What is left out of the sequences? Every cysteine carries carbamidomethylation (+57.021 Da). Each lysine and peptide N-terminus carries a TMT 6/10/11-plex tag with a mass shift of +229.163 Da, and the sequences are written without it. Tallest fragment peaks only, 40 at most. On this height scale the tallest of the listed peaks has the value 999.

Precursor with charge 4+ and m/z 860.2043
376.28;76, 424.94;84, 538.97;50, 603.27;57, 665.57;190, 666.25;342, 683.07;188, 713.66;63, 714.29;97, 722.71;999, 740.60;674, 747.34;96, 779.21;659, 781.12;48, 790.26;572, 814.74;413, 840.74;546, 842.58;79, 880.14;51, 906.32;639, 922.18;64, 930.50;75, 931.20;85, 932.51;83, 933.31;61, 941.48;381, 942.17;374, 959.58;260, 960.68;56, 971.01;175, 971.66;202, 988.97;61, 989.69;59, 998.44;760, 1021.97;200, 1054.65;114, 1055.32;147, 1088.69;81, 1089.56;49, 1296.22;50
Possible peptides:
1. DLCELVENQLIAMTVDCQDIDKK (confident, 99%)
Mods: only the fixed ones
Precursor mass error: +0.6 ppm
Backbone bonds with an ion: 15 of 22
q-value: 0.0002
Observed mass: 3436.788 Da
Residues the ladder does not order: D1-E4, L5-V6, N8-Q9, D19-I20, D21-K22
Ion assignments:
376.28;76 = y1, 424.94;84 = y3²⁺, 538.97;50 = y5²⁺, 603.27;57 = y6²⁺, 665.57;190 = ?, 666.25;342 = ?, 683.07;188 = y7²⁺, 713.66;63 = ?, 714.29;97 = ?, 722.71;999 = b10²⁺, 740.60;674 = y8²⁺, 747.34;96 = b4, 779.21;659 = b11²⁺, 781.12;48 = ?, 790.26;572 = y9²⁺, 814.74;413 = b12²⁺, 840.74;546 = y10²⁺, 842.58;79 = b5-H2O, 880.14;51 = b13²⁺, 906.32;639 = y11²⁺, 922.18;64 = ?, 930.50;75 = b14²⁺, 931.20;85 = ?, 932.51;83 = y12-H2O²⁺, 933.31;61 = ?, 941.48;381 = ?, 942.17;374 = ?, 959.58;260 = b6, 960.68;56 = b6 M+1, 971.01;175 = b15-H2O²⁺, 971.66;202 = ?, 988.97;61 = ?, 989.69;59 = ?, 998.44;760 = y13²⁺, 1021.97;200 = ?, 1054.65;114 = y14²⁺, 1055.32;147 = ?, 1088.69;81 = b7, 1089.56;49 = b7 M+1, 1296.22;50 = ?

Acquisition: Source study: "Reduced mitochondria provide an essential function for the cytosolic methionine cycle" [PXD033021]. In terms of species, the sample is from Paratrimastix pyriformis. Conditions of this sample: material: cells; tmt channels: differential centrifugation subcellular fractions (LOPIT). The enzyme used for digestion was trypsin. Run on Orbitrap Fusion, fragmented with CID. Expect fragment mass errors of up to 0.5 m/z.